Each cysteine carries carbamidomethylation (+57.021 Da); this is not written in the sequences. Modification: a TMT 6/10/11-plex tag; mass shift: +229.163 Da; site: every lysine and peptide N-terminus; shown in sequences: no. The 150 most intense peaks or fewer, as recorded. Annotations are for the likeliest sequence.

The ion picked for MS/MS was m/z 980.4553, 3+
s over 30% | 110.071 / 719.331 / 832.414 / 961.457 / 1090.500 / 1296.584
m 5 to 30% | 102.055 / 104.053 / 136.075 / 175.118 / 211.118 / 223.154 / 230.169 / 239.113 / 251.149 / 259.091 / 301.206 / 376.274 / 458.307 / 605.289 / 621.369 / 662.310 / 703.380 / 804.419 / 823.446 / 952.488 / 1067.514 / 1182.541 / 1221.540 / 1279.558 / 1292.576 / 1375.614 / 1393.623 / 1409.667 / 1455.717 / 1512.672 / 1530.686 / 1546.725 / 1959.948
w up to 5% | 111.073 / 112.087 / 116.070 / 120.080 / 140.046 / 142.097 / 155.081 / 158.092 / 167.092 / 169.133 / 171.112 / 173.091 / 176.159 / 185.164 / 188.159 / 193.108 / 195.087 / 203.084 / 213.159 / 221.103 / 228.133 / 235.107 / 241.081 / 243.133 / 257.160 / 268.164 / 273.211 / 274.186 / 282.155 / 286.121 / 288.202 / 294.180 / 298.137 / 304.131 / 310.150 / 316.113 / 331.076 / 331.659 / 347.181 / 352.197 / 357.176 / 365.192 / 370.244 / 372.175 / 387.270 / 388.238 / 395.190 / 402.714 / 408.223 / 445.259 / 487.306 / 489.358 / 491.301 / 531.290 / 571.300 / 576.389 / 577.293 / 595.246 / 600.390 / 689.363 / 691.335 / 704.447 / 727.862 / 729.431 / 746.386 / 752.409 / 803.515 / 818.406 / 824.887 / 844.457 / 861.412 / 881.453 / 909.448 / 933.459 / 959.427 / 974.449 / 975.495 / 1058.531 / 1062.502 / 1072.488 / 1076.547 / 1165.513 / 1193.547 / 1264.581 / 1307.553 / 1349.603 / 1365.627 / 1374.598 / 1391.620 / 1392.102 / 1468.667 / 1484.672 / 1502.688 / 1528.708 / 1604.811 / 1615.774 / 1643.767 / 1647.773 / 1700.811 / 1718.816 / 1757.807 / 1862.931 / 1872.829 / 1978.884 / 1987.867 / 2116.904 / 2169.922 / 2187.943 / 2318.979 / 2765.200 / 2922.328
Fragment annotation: immonium E 102.055, immonium M 104.053, immonium H 110.071, immonium H 13C 111.073, immonium R-NH3 112.087, immonium Y 136.075, internal AT-H2O 155.081, y1-NH3 158.092, internal GL 171.112, internal AT 173.091, y1 175.118, internal LV-CO 185.164, internal MA 203.084, internal TH-CO 211.118, internal LV 213.159, internal TH-H2O 221.103, internal HL-CO 223.154, internal LN 228.133, intact tag 230.169, internal YA 235.107, internal TH 239.113, internal EE-H2O 241.081, internal LE 243.133, internal HL 251.149, y2-NH3 257.160, internal EE 259.091, a1 273.211, y2 274.186, internal MAT-H2O 286.121, b1 301.206, internal MAT 304.131, internal ATH 310.150, internal DEA 316.113, internal THL 352.197, internal GGLE 357.176, internal HLN 365.192, y3-NH3 370.244, internal LEE 372.175, y3 387.270, b2 388.238, b3 445.259, y4 458.307, a4 577.293, b4 605.289, y5 621.369, b5 662.310, a6 691.335, b6 719.331, y6 752.409, a7 804.419, y7 823.446, b7 832.414, a8 933.459, y8 952.488, b8 961.457, precursor-H2O³⁺ 974.449, a9 1062.502, y9 1067.514, b9-H2O 1072.488, b9 1090.500, y10-NH3 1165.513, y10 1182.541, a10 1193.547, b10 1221.540, a11 1264.581, y11-NH3 1279.558, b11 1292.576, y11 1296.584, a12 1365.627, b24-NH3²⁺ 1374.598, b12-H2O 1375.614, b12 1393.623, y12 1409.667, a13 1502.688, b13-H2O 1512.672, y13-H2O 1528.708, b13 1530.686, y13 1546.725, a14 1615.774, b14 1643.767, y14 1647.773, y15-H2O 1700.811, y15 1718.816, b15 1757.807, b16 1872.829, y17 1978.884, b17 1987.867, b18 2116.904, b19-H2O 2169.922, b19 2187.943, b20 2318.979
Best match: ASGCGGLEEMATHLNDDEAMYALVR (confident, 99%)
Modifications: only the fixed ones; Formula: C119[13C]4H196N33[15N]O43S3; Calculated monoisotopic mass: 2938.3462 Da; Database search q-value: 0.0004; Protein's organism: Nematostella vectensis; Neutral mass: 2938.344 Da

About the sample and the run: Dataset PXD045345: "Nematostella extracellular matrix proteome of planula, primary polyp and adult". Sample origin: Nematostella vectensis. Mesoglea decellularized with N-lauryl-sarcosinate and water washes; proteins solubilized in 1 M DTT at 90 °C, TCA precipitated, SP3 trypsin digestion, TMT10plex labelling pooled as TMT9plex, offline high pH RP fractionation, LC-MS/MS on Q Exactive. Sample conditions: material: decellularized mesoglea (extracellular matrix). enzyme=trypsin. Data acquired on Q Exactive.